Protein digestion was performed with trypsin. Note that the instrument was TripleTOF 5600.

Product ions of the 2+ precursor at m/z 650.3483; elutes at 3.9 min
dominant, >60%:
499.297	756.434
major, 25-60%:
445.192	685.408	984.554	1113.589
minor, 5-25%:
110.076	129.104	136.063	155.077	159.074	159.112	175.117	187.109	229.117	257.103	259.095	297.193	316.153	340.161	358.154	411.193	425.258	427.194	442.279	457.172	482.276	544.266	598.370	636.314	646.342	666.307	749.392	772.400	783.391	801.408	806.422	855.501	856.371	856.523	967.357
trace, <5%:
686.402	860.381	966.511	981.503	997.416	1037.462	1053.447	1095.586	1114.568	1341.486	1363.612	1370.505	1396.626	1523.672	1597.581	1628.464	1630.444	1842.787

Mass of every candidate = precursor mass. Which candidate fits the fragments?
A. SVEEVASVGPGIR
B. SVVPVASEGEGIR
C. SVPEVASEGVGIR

A, i.e. SVEEVASVGPGIR. Per candidate, the matched b and y ions number 14 for A, 3 for B and 3 for C.

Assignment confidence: 99%
Peak identities: 175.117 y1, 442.279 y4, 499.297 y5, 598.370 y6, 685.408 y7, 756.434 y8, 855.501 y9, 984.554 y10, 1113.589 y11, 187.109 b2, 316.153 b3, 445.192 b4, 544.266 b5, 801.408 b8, 425.258 y4-NH3, 482.276 y5-NH3, 1095.586 y11-H2O, 783.391 b8-H2O, 159.112 a2, 229.117 internal VE, 259.095 internal EE